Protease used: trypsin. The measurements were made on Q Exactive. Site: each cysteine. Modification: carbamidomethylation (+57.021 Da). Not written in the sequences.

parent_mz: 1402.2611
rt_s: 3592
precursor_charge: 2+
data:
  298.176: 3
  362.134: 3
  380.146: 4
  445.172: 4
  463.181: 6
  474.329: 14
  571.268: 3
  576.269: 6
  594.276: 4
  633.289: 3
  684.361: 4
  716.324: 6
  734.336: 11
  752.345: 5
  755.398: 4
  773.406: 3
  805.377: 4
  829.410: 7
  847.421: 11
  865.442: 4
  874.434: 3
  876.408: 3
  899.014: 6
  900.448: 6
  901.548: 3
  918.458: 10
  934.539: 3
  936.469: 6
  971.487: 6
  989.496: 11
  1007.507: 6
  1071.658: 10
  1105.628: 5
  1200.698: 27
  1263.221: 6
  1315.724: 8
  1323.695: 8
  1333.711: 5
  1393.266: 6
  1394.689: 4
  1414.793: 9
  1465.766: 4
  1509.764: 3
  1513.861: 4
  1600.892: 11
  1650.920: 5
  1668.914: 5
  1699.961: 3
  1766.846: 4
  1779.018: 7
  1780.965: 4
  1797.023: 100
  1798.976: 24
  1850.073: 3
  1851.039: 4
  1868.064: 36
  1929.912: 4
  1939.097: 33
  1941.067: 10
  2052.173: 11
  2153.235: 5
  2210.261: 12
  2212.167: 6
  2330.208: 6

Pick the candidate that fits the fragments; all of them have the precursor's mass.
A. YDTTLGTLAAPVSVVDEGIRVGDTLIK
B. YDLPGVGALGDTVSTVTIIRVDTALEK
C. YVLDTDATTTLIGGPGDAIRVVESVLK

Answer: A

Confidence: 0.99
Labelled peaks:
m/z 362.134: b3-18
m/z 380.146: b3
m/z 463.181: b4-18
m/z 474.329: y4
m/z 576.269: b5-18
m/z 594.276: b5
m/z 633.289: b6-18
m/z 734.336: b7-18
m/z 752.345: b7
m/z 847.421: b8-18
m/z 865.442: b8
m/z 899.014: y17^2+
m/z 901.548: y8
m/z 918.458: b9-18
m/z 934.539: y18^2+
m/z 936.469: b9
m/z 989.496: b10-18
m/z 1007.507: b10
m/z 1071.658: y10
m/z 1105.628: y22^2+
m/z 1200.698: y11
m/z 1263.221: y25^2+
m/z 1315.724: y12
m/z 1393.266: p-18^2+
m/z 1414.793: y13
m/z 1513.861: y14
m/z 1600.892: y15
m/z 1699.961: y16
m/z 1779.018: y17-18
m/z 1797.023: y17
m/z 1851.039: y18-17
m/z 1868.064: y18
m/z 1939.097: y19
m/z 2052.173: y20
m/z 2153.235: y21
m/z 2210.261: y22
m/z 2330.208: b23